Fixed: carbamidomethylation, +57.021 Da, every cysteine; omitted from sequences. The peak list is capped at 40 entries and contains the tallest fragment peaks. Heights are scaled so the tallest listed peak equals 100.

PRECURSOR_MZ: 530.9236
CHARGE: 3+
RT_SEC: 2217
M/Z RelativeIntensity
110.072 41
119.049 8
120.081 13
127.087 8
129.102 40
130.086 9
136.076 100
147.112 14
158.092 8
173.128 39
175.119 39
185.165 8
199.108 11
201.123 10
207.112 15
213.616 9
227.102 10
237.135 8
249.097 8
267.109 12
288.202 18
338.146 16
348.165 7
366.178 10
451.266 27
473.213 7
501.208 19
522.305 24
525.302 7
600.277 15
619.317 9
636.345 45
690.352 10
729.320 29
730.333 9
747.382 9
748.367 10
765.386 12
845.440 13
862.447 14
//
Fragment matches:
175.119  y1
288.202  y2
451.266  y3
522.305  y4
636.345  y5
765.386  y6
862.447  y7
501.208  b4
600.277  b5
729.320  b6
158.092  y1-NH3
619.317  y5-NH3
747.382  y6-H2O
748.367  y6-NH3
207.112  a2
473.213  a4
199.108  internal EP-CO
227.102  internal EP
237.135  internal HV
249.097  internal EH-H2O
267.109  internal EH
338.146  internal AEH
348.165  internal EHV-H2O
366.178  internal EHV
110.072  Imm-H
136.076  Imm-Y
ID: YAEHVEPENAYIR
Certainty: very strong, 99%
Formula: C71H103N19O23
Monoisotopic mass: 1589.7474 Da
Intensity explained: 73%
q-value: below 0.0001
Neutral mass: 1589.749 Da
Order not shown by the fragments: Y1-H4

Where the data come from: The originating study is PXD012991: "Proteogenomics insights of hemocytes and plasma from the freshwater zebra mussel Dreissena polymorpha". Species sampled: Dreissena polymorpha. Cleaved with trypsin. Spectrometer: Q Exactive.